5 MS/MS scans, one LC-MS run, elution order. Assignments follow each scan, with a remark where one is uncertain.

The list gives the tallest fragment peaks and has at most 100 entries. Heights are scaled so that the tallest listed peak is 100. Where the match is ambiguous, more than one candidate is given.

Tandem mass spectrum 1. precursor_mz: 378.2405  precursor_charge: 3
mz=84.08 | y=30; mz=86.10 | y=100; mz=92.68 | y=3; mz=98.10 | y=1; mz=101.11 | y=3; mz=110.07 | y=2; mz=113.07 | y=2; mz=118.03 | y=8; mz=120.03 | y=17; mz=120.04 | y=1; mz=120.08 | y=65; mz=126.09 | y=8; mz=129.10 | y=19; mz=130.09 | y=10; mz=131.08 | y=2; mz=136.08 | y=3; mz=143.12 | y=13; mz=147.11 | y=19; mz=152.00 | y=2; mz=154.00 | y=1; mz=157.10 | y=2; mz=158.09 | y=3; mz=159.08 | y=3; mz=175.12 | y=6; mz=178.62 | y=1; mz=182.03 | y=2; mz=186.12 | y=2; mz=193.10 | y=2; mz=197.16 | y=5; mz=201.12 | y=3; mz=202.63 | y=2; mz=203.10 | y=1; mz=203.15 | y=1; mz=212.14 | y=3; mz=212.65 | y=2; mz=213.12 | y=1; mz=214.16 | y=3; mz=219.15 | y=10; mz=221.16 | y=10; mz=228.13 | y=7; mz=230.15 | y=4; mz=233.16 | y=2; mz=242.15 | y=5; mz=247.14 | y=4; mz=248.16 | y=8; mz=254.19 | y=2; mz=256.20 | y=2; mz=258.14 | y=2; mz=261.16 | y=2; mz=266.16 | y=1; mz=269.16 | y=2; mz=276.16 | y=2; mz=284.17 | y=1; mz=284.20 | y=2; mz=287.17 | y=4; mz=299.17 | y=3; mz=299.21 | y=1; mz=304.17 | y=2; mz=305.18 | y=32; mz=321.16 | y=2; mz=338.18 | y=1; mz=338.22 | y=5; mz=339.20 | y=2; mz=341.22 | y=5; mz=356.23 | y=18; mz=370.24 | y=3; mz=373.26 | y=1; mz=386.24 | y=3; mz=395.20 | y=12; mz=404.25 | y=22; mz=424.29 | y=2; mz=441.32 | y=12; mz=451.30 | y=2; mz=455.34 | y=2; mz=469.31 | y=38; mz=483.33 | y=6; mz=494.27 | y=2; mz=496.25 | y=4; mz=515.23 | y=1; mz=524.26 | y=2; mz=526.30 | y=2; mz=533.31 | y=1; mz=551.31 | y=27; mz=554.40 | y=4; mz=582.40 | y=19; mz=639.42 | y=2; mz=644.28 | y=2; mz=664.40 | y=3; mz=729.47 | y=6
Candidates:
#1 K(ac)GKILFVGTK (0.55)
#2 KGK(ac)ILFVGTK (0.35)
Same sequence; the site is what is uncertain.
Labelled peaks, taking the likeliest candidate:
86.10 → imm. L/I
120.08 → imm. F
469.31 → b4
305.18 → y3
84.08 → imm. K-NH3
404.25 → y4
129.10 → y1-H2O
147.11 → y1
582.40 → b5
356.23 → b3
143.12 → a1
441.32 → a4
130.09 → y1-NH3
219.15 → FV-CO internal
126.09 → imm. K(ac)-NH3
248.16 → y2
228.13 → b2
729.47 → b6
338.22 → b3-H2O
287.17 → y3-H2O
554.40 → a5
247.14 → FV internal
230.15 → y2-H2O
664.40 → y6
386.24 → y4-H2O
159.08 → GT internal
101.11 → imm. K
233.16 → LF-CO internal
261.16 → LF internal
157.10 → VG internal
276.16 → y5++
131.08 → GT-CO internal
304.17 → FVG internal
258.14 → VGT internal
202.63 → y4++
339.20 → b3-NH3
451.30 → b4-H2O
186.12 → GK internal
299.21 → GKI internal
533.31 → y5-H2O
178.62 → b3++

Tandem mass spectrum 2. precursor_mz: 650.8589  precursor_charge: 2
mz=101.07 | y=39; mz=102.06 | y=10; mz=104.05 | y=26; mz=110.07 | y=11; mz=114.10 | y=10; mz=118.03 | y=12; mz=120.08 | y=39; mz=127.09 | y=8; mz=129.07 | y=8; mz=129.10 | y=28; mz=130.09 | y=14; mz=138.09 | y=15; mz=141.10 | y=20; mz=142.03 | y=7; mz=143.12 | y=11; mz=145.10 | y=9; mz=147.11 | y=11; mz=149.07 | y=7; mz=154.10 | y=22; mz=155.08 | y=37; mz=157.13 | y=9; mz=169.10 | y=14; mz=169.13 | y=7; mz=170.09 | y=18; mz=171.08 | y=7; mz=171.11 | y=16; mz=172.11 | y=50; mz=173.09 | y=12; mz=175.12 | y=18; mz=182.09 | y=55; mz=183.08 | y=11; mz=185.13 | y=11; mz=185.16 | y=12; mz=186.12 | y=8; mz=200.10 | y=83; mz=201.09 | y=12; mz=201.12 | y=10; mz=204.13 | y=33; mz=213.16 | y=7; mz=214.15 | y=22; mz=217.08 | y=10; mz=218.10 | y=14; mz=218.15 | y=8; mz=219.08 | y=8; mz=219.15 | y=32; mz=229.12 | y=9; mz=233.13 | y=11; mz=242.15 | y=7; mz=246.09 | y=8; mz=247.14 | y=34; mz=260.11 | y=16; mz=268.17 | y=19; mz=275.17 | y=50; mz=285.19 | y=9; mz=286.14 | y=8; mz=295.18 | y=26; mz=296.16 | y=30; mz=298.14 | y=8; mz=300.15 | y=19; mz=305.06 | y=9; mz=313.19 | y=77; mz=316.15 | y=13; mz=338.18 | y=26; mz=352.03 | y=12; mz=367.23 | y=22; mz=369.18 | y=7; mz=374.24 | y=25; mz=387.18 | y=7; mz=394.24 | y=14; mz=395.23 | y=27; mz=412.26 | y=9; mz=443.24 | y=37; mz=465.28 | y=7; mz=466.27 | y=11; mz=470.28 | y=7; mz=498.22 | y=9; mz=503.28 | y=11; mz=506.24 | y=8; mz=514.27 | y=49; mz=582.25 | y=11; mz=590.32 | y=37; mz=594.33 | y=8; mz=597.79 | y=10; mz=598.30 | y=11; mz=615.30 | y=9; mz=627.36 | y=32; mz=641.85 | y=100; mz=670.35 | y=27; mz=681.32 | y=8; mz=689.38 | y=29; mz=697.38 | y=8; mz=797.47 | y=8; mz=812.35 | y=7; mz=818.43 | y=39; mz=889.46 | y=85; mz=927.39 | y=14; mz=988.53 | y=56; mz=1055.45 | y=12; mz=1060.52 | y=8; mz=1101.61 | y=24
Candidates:
#1 QAIVAEVSEVAK(cam) (0.20)
#2 QAIVAEVSE(cam)VAK (0.10)
Same sequence; the site is what is uncertain.
Labelled peaks, taking the likeliest candidate:
641.85 → p-H2O++
889.46 → y8
200.10 → b2
313.19 → b3
988.53 → y9
182.09 → b2-H2O
275.17 → y2
172.11 → a2
101.07 → a1
818.43 → y7
590.32 → y5
204.13 → y1
296.16 → b3-NH3
689.38 → y6
395.23 → b4-NH3
295.18 → b3-H2O
374.24 → y3
1101.61 → y10
300.15 → VAE internal
171.11 → VA internal
394.24 → b4-H2O
316.15 → EVS internal
201.09 → AE internal
185.16 → IV-CO internal
173.09 → AE-CO internal
143.12 → VA-CO internal
183.08 → b2-NH3
466.27 → b5-NH3
185.13 → AI internal
503.28 → y4
217.08 → SE internal
102.06 → imm. E
201.12 → EV-CO internal
412.26 → b4
229.12 → EV internal
157.13 → AI-CO internal
285.19 → a3
298.14 → EVS-H2O internal
594.33 → b6-H2O
186.12 → y1-H2O
387.18 → AEVS internal
213.16 → IV internal
465.28 → b5-H2O

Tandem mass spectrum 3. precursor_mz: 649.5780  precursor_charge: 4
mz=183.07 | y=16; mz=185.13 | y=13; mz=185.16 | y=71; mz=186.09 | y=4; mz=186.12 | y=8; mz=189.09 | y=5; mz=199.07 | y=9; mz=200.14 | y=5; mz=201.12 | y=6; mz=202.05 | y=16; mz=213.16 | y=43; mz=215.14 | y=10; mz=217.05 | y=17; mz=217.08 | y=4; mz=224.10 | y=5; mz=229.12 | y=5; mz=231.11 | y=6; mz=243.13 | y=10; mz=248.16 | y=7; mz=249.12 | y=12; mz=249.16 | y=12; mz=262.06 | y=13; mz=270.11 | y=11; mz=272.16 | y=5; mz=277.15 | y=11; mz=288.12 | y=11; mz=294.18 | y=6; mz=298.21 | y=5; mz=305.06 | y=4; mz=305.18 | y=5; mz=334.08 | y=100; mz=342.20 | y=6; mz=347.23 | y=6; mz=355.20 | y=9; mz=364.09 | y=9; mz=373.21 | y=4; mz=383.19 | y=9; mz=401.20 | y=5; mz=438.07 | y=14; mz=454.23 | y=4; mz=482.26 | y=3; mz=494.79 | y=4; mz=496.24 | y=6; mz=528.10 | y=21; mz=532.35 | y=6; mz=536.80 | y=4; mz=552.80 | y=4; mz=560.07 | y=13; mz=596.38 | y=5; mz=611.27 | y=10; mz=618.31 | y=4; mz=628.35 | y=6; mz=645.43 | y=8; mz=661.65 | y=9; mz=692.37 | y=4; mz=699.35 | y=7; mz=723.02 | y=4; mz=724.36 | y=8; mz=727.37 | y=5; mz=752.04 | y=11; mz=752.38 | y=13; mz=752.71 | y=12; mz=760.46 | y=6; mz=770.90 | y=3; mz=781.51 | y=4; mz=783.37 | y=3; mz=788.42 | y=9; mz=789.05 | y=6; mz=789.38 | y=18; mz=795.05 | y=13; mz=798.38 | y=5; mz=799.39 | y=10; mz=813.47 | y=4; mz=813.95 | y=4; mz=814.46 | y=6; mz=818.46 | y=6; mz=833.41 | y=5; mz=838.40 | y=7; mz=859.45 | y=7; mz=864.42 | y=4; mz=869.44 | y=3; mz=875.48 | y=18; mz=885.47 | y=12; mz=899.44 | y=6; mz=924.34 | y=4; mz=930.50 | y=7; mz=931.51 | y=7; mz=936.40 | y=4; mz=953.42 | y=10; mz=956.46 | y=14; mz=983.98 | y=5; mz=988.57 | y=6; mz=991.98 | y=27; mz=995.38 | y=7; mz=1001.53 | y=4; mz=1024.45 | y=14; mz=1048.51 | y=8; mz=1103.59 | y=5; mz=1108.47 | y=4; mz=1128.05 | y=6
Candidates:
#1 VLESAIANAEHNDGADIDDLK(cam)VTK (0.75)
Labelled peaks:
185.16 → a2
213.16 → b2
991.98 → y18++
875.48 → y7
956.46 → y17++
795.05 → y22+++
270.11 → ESA-H2O internal
288.12 → ESA internal
752.04 → y21+++
799.39 → y14++
661.65 → y18+++
645.43 → y5
1048.51 → y19++
248.16 → y2
699.35 → y19+++
342.20 → b3
899.44 → y16++
347.23 → y3
532.35 → y4
760.46 → y6
988.57 → y8
272.16 → SAI internal
401.20 → LESA internal
1103.59 → y9
723.02 → y20+++
494.79 → y8++
482.26 → b5-H2O

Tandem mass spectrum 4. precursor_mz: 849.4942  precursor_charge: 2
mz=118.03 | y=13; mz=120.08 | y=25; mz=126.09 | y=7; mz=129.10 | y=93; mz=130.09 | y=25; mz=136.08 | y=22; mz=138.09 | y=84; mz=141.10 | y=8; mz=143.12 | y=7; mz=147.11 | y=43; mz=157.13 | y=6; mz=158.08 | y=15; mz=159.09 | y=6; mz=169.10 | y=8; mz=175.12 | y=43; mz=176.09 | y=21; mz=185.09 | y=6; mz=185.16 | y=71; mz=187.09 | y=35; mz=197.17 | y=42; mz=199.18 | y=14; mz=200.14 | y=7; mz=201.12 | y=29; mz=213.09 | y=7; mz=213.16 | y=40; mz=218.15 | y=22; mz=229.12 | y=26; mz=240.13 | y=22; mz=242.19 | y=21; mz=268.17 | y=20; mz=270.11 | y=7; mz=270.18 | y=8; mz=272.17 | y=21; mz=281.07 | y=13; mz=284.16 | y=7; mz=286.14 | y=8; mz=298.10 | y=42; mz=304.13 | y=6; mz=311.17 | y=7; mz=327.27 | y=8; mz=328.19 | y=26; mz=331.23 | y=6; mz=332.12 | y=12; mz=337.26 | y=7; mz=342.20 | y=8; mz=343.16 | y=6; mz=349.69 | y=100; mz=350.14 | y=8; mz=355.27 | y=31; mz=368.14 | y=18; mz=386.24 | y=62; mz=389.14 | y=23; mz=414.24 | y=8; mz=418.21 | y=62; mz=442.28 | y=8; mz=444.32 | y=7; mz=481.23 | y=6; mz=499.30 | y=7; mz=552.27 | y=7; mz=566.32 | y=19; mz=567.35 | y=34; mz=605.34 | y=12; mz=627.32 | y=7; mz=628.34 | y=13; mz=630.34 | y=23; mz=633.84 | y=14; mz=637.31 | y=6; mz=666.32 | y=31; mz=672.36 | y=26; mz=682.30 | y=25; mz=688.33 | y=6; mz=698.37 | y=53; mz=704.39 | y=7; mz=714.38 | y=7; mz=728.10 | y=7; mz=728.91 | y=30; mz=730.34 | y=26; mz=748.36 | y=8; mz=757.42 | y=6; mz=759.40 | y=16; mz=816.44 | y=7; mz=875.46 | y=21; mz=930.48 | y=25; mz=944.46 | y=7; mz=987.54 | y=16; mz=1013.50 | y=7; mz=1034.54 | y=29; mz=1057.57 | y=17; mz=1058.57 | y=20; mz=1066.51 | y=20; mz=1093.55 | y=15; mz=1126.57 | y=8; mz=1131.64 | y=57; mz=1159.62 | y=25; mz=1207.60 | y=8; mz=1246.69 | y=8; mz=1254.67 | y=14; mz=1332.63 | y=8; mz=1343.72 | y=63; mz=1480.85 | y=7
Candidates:
#1 KILPDPK(ac)FGSELLAK (0.90)
Formula: C80H132N18O22; Precursor error: -1.5 ppm; Bonds covered: 7 of 14
Labelled peaks:
129.10 → y1-H2O
1343.72 → y12
1131.64 → y10
147.11 → y1
567.35 → b5
355.27 → b3
728.91 → y13++
201.12 → y2-NH3
672.36 → y12++
120.08 → imm. F
130.09 → y1-NH3
218.15 → y2
242.19 → b2
566.32 → y10++
1254.67 → b11
327.27 → a3
126.09 → imm. K(ac)-NH3
143.12 → imm. K(ac)
1480.85 → b13
337.26 → b3-H2O
200.14 → y2-H2O
444.32 → y4
331.23 → y3

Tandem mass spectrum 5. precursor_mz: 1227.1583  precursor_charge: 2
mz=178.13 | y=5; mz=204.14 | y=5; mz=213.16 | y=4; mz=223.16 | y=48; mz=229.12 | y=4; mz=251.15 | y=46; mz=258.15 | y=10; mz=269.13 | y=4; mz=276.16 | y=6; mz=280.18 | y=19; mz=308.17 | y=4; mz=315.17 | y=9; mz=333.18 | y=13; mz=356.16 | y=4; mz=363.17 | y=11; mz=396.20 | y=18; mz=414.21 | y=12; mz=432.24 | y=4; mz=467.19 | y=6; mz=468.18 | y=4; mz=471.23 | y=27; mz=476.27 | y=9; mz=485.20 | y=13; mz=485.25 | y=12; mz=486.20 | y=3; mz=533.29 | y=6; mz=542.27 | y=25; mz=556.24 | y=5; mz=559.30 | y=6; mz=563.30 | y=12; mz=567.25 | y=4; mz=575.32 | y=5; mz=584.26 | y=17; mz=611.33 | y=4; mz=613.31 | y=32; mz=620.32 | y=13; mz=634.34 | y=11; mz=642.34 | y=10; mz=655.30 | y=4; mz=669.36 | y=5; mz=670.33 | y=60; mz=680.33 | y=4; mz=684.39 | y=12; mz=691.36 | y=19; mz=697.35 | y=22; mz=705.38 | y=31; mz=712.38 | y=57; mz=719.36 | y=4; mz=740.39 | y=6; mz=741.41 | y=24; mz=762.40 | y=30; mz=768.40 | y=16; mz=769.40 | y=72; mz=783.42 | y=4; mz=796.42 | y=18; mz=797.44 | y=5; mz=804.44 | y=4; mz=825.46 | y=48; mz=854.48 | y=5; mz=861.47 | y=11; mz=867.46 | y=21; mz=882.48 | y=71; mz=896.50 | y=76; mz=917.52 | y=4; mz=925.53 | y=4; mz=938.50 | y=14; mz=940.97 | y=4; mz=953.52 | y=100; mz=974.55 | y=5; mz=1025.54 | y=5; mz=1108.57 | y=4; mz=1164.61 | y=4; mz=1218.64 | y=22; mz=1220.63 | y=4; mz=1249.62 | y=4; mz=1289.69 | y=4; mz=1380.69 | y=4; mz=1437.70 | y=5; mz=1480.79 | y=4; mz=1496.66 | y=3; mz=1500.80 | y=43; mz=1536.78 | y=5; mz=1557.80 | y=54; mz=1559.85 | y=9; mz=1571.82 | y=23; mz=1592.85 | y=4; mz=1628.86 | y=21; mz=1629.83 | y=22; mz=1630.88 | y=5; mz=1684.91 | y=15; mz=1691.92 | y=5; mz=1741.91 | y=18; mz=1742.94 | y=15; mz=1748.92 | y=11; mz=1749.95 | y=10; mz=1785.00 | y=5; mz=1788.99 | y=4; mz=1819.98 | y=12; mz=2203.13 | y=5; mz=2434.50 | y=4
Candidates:
#1 HIYAQVIAPNGSEVLVAASTVE(cam)K (0.45)
#2 HIYAQVIAPNGSEVLVAASTVEK(cam) (0.30)
Same sequence; the site is what is uncertain.
Labelled peaks, taking the likeliest candidate:
896.50 → b8
712.38 → b6
1557.80 → y15
825.46 → b7
223.16 → a2
251.15 → b2
613.31 → b5
762.40 → y7
1218.64 → p-NH3++
1628.86 → y16
691.36 → y6
396.20 → b3-H2O
1741.91 → y17
584.26 → PNGSEV internal
620.32 → y5
333.18 → y2
485.20 → PNGSE internal
414.21 → b3
485.25 → b4
363.17 → YAQ internal
861.47 → y8
315.17 → y2-H2O
533.29 → y4
740.39 → b14++
974.55 → y9
2203.13 → y21
1691.92 → b16
1164.61 → b11
432.24 → y3
1289.69 → y12
269.13 → PNG internal
1592.85 → b15
1380.69 → b13
356.16 → PNGS internal

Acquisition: Conditions of this sample: method: data-dependent acquisition. The peptides come from proteins digested with trypsin. Fragmentation mode: HCD.